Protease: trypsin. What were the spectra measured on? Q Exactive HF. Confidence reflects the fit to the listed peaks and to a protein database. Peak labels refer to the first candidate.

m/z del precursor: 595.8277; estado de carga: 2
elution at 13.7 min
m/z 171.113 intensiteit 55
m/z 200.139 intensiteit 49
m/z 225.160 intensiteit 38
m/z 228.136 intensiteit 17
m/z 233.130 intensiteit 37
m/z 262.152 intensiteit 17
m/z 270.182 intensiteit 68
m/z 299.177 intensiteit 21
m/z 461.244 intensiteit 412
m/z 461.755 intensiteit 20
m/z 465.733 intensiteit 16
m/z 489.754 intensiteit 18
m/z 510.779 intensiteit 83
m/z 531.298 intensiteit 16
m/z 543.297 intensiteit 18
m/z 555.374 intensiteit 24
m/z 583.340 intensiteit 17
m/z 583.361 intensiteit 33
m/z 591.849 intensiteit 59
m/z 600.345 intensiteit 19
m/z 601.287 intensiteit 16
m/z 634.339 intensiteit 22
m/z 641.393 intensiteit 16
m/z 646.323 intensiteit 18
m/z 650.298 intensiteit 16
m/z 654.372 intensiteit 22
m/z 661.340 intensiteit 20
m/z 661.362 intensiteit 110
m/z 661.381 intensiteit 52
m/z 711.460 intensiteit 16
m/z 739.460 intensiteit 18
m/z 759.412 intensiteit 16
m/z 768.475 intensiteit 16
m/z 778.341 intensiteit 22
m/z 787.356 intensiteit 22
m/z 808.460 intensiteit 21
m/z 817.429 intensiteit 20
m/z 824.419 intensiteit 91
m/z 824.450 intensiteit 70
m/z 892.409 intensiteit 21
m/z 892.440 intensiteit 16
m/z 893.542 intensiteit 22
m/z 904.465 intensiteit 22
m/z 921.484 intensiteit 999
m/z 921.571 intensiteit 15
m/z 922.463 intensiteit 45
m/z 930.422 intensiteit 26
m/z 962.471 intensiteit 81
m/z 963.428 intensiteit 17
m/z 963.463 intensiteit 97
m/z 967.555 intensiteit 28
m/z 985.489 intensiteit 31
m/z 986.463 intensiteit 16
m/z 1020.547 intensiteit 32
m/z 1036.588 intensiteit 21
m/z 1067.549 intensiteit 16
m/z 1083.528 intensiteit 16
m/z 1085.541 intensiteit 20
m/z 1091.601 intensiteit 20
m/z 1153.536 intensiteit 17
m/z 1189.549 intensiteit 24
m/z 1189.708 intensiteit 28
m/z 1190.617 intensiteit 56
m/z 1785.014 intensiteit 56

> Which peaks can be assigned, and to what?
ion	m/z
y2	262.152
y6	661.362
y7	824.419
y8	921.484
y8 2+	461.244
y9	1020.547
y9 2+	510.779
y10	1091.601
b2	171.113
b3	270.182
y8-NH3	904.465

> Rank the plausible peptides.
VAVPYGQLTSR
Est. probability: 0.99

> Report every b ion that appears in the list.
b2 and b3.